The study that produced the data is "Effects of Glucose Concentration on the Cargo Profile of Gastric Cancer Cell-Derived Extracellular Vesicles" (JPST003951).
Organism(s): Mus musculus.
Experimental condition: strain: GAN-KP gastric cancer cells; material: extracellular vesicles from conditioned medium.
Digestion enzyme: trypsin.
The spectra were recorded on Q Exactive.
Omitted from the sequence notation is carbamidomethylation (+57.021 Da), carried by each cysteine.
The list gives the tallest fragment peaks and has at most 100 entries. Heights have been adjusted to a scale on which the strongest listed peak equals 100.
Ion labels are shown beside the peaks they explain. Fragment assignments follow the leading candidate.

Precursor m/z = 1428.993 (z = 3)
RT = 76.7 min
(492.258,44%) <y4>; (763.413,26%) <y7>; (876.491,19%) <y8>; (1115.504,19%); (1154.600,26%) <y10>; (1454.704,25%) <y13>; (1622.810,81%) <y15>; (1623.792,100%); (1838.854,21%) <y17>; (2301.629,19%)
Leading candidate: NTYFEFETALACTPSLVDCQVTDPAGNEYDLSALSMVR (confidence 60%); alternatively something else (confidence 40%)
Measured neutral mass: 4283.957 Da